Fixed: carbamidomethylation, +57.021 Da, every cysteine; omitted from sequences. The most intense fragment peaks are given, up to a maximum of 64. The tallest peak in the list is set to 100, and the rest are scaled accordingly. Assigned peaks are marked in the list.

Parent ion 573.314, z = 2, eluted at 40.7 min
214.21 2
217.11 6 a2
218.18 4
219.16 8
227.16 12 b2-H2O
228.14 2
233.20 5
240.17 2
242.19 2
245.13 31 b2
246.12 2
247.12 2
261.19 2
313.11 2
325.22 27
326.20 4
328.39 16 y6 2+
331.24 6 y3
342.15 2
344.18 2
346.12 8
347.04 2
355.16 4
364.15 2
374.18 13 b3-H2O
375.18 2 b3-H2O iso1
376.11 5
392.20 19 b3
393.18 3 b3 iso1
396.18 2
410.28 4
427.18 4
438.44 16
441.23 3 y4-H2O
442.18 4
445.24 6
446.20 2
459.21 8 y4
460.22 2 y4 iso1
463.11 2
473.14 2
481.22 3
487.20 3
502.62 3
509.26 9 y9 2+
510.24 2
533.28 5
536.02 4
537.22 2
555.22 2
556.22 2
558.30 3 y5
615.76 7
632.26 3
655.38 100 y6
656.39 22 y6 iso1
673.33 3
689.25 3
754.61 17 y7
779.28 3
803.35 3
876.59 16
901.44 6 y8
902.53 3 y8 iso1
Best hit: EDFVPVQIAK
Confidence: high
Alternatives: none
Elemental formula: C53H84N12O16; Calculated monoisotopic mass: 1144.6128 Da; Order taken from the database: I8-K10

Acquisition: The origin of the sample is Bacillus subtilis subsp. subtilis NCIB 3610 = ATCC 6051 = DSM 10. Digestion of the proteins employed trypsin. These are HCD spectra. Fragments were measured at unit resolution, so match them within 0.5 m/z.